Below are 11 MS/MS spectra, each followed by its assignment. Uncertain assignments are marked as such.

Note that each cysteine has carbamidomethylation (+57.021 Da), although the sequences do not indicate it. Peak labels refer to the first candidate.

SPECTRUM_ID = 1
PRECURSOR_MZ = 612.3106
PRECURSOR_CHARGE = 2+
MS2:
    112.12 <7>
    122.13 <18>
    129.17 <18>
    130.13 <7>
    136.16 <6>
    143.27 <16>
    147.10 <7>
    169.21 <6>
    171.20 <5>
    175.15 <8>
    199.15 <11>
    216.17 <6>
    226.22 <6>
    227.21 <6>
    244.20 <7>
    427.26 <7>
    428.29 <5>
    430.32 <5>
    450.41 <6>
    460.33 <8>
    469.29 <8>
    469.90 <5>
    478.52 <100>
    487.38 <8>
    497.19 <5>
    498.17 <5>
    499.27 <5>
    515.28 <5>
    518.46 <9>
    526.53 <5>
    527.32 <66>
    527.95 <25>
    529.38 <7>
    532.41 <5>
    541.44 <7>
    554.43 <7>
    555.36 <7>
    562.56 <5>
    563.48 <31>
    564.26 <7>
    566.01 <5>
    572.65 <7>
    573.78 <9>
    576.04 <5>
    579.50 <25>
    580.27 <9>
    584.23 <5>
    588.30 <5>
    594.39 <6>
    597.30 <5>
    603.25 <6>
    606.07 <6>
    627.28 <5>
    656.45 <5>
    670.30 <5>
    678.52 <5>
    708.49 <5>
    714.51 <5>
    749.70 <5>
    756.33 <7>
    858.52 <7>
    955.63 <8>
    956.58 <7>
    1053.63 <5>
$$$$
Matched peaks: y10-H3PO4²⁺ or y9²⁺ = 478.52; y10²⁺ = 527.32; precursor-H3PO4²⁺ = 563.48; b7-H2O = 579.50; a2 = 143.27; y10-H2O²⁺ = 518.46; y10-H3PO4 = 955.63; b6 = 469.29; y1 = 175.15; y4 = 460.33; y5-H3PO4 = 529.38; y9-H3PO4 = 858.52; b2 = 171.20; y10 = 1053.63; b7 = 597.30; y5 = 627.28; y7-H3PO4 = 714.51
Potential peptides:
* GLPGSGKS[Phospho]TLAR 0.95

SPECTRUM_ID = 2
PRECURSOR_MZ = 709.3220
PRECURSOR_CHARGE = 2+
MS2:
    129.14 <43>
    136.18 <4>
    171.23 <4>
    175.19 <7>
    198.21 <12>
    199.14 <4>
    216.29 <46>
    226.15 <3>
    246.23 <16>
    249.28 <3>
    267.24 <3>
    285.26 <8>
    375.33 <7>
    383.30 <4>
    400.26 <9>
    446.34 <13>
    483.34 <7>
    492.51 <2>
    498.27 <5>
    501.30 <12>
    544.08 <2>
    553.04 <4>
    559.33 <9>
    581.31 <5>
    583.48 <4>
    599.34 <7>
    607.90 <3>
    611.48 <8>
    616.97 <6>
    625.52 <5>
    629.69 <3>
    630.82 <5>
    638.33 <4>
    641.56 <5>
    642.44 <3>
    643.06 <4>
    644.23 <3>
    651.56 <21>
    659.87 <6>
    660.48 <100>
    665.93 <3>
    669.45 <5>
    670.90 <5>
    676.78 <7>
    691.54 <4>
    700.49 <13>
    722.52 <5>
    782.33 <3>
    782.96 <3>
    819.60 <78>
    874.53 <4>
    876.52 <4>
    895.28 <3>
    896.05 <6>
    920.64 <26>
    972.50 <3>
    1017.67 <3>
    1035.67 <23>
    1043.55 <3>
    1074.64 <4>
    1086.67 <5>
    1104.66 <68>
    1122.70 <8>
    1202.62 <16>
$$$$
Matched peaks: precursor-H3PO4²⁺ = 660.48; y7 = 819.60; y10-H3PO4 = 1104.66; b2 = 216.29; y8 = 920.64; y9 = 1035.67; y2 = 246.23; y10 = 1202.62; y4 = 446.34; precursor-H2O²⁺ = 700.49; b2-H2O = 198.21; b5-H3PO4 = 501.30; y5 = 559.33; b4-H3PO4 = 400.26; b3-H3PO4 = 285.26; y1 = 175.19; b5 = 599.34; y3 = 375.33; y11-H3PO4²⁺ = 616.97; b5-H2O = 581.31; b4 = 498.27; y6 = 722.52; b8-H3PO4 = 874.53; imm. Y = 136.18; b3 = 383.30; b10-H3PO4 = 1074.64; b9 = 1043.55; y11²⁺ = 665.93; b8 = 972.50; y9-H2O = 1017.67
Potential peptides:
* SKS[Phospho]DTPYLAEAR 0.99

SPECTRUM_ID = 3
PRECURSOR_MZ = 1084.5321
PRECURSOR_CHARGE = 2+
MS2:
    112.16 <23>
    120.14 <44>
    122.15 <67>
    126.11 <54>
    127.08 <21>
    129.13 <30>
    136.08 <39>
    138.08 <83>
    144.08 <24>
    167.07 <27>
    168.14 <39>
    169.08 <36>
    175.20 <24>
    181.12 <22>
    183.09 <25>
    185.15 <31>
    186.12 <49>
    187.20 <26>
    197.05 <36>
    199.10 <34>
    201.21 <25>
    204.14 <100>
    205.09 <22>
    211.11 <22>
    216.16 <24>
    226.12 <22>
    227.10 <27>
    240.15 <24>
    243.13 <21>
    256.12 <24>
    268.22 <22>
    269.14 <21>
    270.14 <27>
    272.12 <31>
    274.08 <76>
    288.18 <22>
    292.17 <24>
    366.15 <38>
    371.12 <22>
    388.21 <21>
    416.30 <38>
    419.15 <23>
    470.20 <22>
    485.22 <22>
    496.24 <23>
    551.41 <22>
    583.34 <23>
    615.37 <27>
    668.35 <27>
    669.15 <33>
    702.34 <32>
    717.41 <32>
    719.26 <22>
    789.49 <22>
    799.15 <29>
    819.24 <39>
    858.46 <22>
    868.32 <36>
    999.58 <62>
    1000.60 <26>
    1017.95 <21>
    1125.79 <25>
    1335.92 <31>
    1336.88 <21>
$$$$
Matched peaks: y9 = 999.58; imm. F = 120.14; b5-H3PO4 = 416.30; y6 = 702.34; b8-H3PO4 = 717.41; y2 = 272.12; y5 = 615.37; b7 = 668.35; y9 isotope = 1000.60; y1 = 175.20; y3 = 419.15; a6 = 583.34; b5-H2O = 496.24; b3-H3PO4 = 288.18; y7 = 789.49
Potential peptides:
* T[Phospho]FGGAPGFPLGSPLSSPVFPR 0.75
* TFGGAPGFPLGS[Phospho]PLSSPVFPR 0.20
The doubt is over which residue is modified.

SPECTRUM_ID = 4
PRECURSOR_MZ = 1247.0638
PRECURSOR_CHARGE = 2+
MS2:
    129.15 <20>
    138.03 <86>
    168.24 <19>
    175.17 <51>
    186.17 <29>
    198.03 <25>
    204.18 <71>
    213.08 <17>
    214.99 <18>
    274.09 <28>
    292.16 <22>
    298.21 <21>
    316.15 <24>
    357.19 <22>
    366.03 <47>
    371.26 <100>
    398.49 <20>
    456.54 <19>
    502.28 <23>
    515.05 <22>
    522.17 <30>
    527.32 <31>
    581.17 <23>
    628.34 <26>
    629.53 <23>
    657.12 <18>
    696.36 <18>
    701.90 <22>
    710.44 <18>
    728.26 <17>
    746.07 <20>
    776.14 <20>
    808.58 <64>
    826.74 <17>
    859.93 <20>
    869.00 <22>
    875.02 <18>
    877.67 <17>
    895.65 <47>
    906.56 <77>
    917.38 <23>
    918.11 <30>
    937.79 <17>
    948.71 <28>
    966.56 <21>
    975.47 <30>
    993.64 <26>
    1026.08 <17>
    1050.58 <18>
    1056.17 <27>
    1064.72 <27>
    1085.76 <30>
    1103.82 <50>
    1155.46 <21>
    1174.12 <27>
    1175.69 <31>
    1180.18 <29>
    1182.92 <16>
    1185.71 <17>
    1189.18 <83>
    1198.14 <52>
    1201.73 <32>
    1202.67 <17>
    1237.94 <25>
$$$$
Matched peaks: y3 = 371.26; y8 = 906.56; y8-H3PO4 = 808.58; precursor-H3PO4²⁺ = 1198.14; y1 = 175.17; y11-H3PO4 = 1103.82; y9-H3PO4 = 895.65; y11 = 1201.73; y5-H3PO4 = 527.32; y18²⁺ = 918.11; y19²⁺ or y9-H2O = 975.47; y2 = 274.09; y10 = 1064.72; y9 = 993.64; precursor-H2O²⁺ = 1237.94; b3 = 316.15; b3-H2O = 298.21; y10-H3PO4 = 966.56; y16-H3PO4²⁺ = 776.14; y6 = 696.36; b7-H2O = 728.26; y23²⁺ = 1182.92
Potential peptides:
* EDALDDSVSSSSVHASPLASS[Phospho]PVR 0.95
* EDALDDSVSSSSVHASPLAS[Phospho]SPVR 0.05
The doubt is over which residue is modified.

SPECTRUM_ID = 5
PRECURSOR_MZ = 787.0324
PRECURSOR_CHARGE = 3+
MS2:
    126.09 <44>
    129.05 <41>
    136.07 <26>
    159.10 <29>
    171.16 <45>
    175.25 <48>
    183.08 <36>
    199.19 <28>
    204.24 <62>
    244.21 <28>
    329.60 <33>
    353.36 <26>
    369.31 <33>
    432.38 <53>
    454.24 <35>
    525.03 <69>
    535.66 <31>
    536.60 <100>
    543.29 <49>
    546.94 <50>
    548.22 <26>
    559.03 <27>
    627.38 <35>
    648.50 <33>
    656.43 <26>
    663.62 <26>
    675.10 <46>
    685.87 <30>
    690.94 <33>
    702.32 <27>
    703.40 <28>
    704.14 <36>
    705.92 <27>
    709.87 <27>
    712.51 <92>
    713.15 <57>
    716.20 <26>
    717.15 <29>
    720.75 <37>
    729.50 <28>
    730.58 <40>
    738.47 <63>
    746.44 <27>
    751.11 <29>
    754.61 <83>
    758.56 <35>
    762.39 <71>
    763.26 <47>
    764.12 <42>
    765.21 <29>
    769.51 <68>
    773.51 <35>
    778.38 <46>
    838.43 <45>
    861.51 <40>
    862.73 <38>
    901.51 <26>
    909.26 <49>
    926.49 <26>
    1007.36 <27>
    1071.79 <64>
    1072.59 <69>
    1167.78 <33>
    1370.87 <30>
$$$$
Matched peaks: y13²⁺ = 712.51; precursor-H3PO4³⁺ = 754.61; y6 = 762.39; y9 = 1071.79; y3 = 432.38; y1 = 175.25; a2 = 171.16; b8-H3PO4 = 838.43; y7 = 861.51; y13-H2O²⁺ or b6-NH3 = 703.40; b2 = 199.19; b6-H2O = 702.32
Potential peptides:
* TPES[Phospho]QPDTPPGTPLVSQDEKR 0.40
* T[Phospho]PESQPDTPPGTPLVSQDEKR 0.25
* TPESQPDT[Phospho]PPGTPLVSQDEKR 0.25
* TPESQPDTPPGT[Phospho]PLVSQDEKR 0.10
The doubt is over which residue is modified.

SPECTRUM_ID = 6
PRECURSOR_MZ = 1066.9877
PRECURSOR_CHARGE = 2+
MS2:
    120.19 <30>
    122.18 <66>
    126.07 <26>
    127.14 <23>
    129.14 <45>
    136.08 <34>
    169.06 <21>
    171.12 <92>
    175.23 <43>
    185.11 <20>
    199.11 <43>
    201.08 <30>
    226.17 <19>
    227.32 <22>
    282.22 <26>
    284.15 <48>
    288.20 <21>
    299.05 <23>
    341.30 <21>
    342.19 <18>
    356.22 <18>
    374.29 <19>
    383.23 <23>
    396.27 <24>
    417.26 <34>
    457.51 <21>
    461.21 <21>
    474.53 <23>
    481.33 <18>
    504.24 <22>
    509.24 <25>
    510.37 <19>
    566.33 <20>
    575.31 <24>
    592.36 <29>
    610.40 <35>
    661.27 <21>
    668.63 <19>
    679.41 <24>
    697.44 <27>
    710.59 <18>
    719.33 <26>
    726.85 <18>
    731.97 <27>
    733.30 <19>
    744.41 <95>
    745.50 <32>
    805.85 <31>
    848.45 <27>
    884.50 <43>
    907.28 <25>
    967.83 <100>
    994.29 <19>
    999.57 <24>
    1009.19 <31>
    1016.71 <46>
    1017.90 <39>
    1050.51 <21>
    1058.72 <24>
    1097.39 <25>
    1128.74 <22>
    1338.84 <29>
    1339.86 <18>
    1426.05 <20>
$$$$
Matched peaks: y17²⁺ or y18-H3PO4²⁺ = 967.83; y6 = 744.41; a2 = 171.12; y18²⁺ = 1016.71; y1 = 175.23; y8-H3PO4 = 884.50; b2 = 199.11; b6 = 610.40; y3 = 417.26; y6 isotope = 745.50; b6-H2O = 592.36; y12-H3PO4 = 1338.84; b7 = 697.44; y9 = 1097.39; y9-H3PO4 = 999.57; b7-H2O = 679.41; b4 = 383.23; y2 = 288.20; y12-H3PO4 isotope = 1339.86
Potential peptides:
* TPPSNLSPIEDAS[Phospho]PTEELR 0.99

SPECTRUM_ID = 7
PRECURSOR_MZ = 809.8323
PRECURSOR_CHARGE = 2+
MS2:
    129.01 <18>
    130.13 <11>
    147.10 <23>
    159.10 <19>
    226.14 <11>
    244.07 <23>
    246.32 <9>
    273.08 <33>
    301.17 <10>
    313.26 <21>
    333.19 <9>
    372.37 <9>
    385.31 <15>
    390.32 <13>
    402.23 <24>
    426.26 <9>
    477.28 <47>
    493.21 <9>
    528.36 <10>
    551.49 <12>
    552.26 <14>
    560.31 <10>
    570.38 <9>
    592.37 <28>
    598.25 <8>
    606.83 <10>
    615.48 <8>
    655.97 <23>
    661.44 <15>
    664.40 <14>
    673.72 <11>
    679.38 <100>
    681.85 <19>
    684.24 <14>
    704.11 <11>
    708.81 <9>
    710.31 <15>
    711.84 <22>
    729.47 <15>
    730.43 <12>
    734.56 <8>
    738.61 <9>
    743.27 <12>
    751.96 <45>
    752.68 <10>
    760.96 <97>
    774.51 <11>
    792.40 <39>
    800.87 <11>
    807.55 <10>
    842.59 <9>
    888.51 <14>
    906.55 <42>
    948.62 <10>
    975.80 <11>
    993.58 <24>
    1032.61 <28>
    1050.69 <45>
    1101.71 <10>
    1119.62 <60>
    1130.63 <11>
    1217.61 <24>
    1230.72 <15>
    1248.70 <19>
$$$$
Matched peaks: y7 = 679.38; precursor-H3PO4²⁺ = 760.96; y12-H3PO4 = 1119.62; y5 = 477.28; y11 = 1050.69; y9 = 906.55; y8 = 792.40; b3 = 273.08; y6 = 592.37; y12 = 1217.61; b4 = 402.23; y10 = 993.58; y1 = 147.10; y13-H3PO4 = 1248.70; b2 = 159.10; y14-H3PO4²⁺ = 681.85; y9-H2O = 888.51; b5-NH3 = 552.26; y4 = 390.32; precursor-H2O²⁺ = 800.87; y12-H3PO4²⁺ = 560.31; b6-H3PO4 = 528.36; y2 = 246.32; y3 = 333.19; a6 = 598.25
Potential peptides:
* TGNES[Phospho]GSNLSDSGSVK 0.80
* TGNESGS[Phospho]NLSDSGSVK 0.15
The doubt is over which residue is modified.

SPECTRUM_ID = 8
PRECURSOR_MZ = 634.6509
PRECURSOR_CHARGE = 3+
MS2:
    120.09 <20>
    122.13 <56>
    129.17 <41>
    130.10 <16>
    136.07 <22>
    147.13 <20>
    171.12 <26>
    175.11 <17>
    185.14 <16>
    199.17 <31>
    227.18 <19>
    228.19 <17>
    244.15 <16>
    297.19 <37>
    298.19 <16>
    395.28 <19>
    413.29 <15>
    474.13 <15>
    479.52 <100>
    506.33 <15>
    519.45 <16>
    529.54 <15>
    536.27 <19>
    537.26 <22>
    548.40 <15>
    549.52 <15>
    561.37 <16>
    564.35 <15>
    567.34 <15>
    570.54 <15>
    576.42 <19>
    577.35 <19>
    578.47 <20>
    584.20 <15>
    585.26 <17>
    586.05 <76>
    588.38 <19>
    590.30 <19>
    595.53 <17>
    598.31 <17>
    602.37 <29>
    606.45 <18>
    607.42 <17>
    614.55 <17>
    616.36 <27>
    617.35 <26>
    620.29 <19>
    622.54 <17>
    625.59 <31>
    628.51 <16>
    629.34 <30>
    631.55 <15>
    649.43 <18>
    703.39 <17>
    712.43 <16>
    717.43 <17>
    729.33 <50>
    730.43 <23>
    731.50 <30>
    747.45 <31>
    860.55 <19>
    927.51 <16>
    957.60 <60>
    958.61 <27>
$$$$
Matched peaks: y9²⁺ = 479.52; y9 = 957.60; b7-H2O = 729.33; a1 or y1-H2O = 129.17; b3-H3PO4 = 297.19; b7 = 747.45; y7 = 731.50; precursor-H3PO4³⁺ = 602.37; y9 isotope = 958.61; b7-H2O isotope = 730.43; y1 = 147.13; y11²⁺ = 578.47; b3 = 395.28; y8 = 860.55; b7-H3PO4 = 649.43; b6-H3PO4 = 548.40
Potential peptides:
* RAS[Phospho]PPGTPTPEADATLLK 0.98

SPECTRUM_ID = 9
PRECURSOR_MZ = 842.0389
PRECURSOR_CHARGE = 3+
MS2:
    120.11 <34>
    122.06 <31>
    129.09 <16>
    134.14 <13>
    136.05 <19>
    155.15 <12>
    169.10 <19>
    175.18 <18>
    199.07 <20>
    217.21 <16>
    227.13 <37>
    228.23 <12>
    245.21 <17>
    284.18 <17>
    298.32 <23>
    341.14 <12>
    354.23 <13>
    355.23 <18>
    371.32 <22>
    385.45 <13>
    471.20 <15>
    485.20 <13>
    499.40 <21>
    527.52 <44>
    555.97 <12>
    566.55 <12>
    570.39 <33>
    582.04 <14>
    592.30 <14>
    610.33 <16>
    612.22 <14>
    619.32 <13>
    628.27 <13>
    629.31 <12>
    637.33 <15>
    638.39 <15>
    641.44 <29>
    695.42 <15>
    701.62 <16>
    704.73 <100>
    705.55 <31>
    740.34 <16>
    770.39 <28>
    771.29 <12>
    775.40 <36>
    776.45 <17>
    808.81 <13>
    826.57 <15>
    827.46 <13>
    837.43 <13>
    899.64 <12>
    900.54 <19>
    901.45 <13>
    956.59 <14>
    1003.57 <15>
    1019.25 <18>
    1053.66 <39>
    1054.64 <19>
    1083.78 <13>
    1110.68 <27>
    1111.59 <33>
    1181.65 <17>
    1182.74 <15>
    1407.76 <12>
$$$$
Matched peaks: y15²⁺ = 704.73; y11²⁺ = 527.52; y11 = 1053.66; b8-H3PO4 = 775.40; imm. F = 120.11; y6 = 570.39; y7 = 641.44; y8 = 770.39; y12 = 1110.68; y3 = 371.32; y5 = 499.40; y11 isotope = 1054.64; y1 = 175.18; y13 = 1181.65; b8-H3PO4 isotope = 776.45; y13 isotope = 1182.74; b6-H2O = 637.33; y15-H2O²⁺ = 695.42; y17²⁺ = 826.57; y10 = 956.59; b7-H3PO4 = 628.27; y3-NH3 = 354.23; y9 = 899.64; y15 = 1407.76; y8 isotope = 771.29; y12²⁺ = 555.97
Potential peptides:
* DS[Phospho]PSSTAFPFPEAGPGEEAAGAPVR 0.65
* DSPS[Phospho]STAFPFPEAGPGEEAAGAPVR 0.15
* DSPSS[Phospho]TAFPFPEAGPGEEAAGAPVR 0.10
* DSPSST[Phospho]AFPFPEAGPGEEAAGAPVR 0.05
The doubt is over which residue is modified.

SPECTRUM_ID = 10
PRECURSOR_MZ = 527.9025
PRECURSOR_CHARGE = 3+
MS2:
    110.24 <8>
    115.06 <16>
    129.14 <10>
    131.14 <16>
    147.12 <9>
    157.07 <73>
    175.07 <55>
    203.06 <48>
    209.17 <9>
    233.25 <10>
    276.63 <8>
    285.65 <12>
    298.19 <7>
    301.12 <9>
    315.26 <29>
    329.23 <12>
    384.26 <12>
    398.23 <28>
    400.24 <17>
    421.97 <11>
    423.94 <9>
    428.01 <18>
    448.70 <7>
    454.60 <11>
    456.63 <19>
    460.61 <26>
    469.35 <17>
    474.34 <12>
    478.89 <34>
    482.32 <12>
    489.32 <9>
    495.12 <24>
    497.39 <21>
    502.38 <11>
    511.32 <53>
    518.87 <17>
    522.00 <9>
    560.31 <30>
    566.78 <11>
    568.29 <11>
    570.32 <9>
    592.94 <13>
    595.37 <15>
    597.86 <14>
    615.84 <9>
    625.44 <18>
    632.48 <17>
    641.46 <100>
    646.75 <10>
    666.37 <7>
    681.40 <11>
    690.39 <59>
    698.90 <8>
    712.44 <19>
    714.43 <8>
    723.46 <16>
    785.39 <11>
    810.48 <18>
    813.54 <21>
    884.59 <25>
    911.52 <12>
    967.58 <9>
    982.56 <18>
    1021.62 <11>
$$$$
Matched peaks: y13-H3PO4²⁺ or y12²⁺ = 641.46; y13²⁺ = 690.39; a2 = 175.07; y11-H3PO4²⁺ = 511.32; b2 = 203.06; y11²⁺ = 560.31; y3 = 315.26; y10-H3PO4 = 884.59; y5-H3PO4 = 497.39; y9-H3PO4 = 813.54; y8-H3PO4 = 712.44; y9²⁺ = 456.63; y10 = 982.56; y7-H3PO4 or b12-H2O²⁺ = 625.44; y8 = 810.48; y7 = 723.46; y5 = 595.37; y12-H3PO4²⁺ = 592.94; y9 = 911.52; y4 = 482.32; y4-H3PO4 = 384.26; y11-H3PO4 = 1021.62; y6-H3PO4 = 568.29; y1-H2O = 129.14; precursor-H2O³⁺ = 522.00; y1 = 147.12; imm. H = 110.24; y6 = 666.37
Potential peptides:
* SDPYHATSGALS[Phospho]PAK 0.99

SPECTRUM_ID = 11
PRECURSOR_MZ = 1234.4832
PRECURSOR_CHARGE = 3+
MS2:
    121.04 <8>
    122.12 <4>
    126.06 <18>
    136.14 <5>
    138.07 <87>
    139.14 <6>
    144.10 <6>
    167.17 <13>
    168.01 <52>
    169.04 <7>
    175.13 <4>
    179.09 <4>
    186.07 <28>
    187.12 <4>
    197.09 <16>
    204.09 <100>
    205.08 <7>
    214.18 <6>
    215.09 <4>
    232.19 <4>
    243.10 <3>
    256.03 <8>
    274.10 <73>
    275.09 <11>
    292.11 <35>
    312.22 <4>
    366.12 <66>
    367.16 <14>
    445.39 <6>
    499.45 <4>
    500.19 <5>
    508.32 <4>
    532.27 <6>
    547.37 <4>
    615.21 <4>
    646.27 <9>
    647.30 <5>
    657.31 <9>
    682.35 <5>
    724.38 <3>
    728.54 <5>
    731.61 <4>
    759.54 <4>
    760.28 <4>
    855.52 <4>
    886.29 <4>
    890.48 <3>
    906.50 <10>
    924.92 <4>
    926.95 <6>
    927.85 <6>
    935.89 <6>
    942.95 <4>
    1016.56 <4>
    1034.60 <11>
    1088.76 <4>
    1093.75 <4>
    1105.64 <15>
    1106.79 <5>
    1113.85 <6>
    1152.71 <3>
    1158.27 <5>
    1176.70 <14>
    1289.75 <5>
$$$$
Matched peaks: y2²⁺ = 138.07; y2 = 274.10; y10 = 1105.64; y11 = 1176.70; y9 = 1034.60; y8 = 906.50; y6 = 646.27; b2 = 256.03; y4 = 445.39; b16-H3PO4²⁺ = 935.89; y5 = 532.27; b4 = 500.19; y6 isotope = 647.30; y10 isotope = 1106.79; b5 = 615.21; y7 = 759.54; y9-H2O = 1016.56; y1 = 175.13
Potential peptides:
* VREDDEDS[Phospho]DDDGS[Phospho]DEEIDESLAAQFLNSGNVR 0.60
* VREDDEDS[Phospho]DDDGSDEEIDES[Phospho]LAAQFLNSGNVR 0.30
* VREDDEDSDDDGS[Phospho]DEEIDES[Phospho]LAAQFLNSGNVR 0.10
The doubt is over which residue is modified.

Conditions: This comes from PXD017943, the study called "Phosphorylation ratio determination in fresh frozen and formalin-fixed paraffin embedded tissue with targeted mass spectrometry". Sample from Homo sapiens. What were the spectra measured on? Orbitrap Fusion Lumos. Fragment masses are of low resolution, good to about 0.5 m/z.